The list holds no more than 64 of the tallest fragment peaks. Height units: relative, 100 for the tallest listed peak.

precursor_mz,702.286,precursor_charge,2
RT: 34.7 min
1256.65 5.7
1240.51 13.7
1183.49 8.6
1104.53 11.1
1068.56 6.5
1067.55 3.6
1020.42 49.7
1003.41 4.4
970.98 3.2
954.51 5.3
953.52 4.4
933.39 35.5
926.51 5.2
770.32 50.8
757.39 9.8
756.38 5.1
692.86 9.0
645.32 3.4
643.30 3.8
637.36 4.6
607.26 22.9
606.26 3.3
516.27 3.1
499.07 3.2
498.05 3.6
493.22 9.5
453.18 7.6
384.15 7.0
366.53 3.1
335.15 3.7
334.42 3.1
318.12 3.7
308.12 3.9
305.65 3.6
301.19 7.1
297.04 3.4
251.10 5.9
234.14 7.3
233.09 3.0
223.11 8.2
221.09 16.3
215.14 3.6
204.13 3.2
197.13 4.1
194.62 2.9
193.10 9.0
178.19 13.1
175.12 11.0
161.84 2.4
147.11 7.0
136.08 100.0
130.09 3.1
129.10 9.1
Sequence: YGYSYYNSAC(cam)R - 99%
Elemental formula: C62H82N16O20S
Explained intensity: 68%
Cleavages seen: 9 of 10
From protein: Transmembrane protein 176A (TMEM176A, Q96HP8)
Protein positions: 142-152
Protein's organism: Homo sapiens
Observed mass: 1402.557 Da
Peak assignments:
- Y immonium, 136.08
- y1, 175.12
- a2, 193.10
- b2, 221.09
- int(YS-CO), 223.11
- int(YS-H2O), 233.09
- int(YS), 251.10
- int(GYS), 308.12
- y2-NH3, 318.12
- y2, 335.15
- b3, 384.15
- b4-H2O, 453.18
- y4, 493.22
- y5, 607.26
- y6, 770.32
- y7, 933.39
- y8, 1020.42
- y9, 1183.49
- y10, 1240.51

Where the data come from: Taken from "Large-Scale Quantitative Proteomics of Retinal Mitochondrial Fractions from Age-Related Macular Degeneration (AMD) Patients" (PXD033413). The sample under study is from Homo sapiens. Sample conditions: material: retinal pigment epithelium, organelle-enriched fraction; clinical group: early AMD (Minnesota Grading System stage 2). Digest: trypsin. What were the spectra measured on? Orbitrap Fusion Lumos.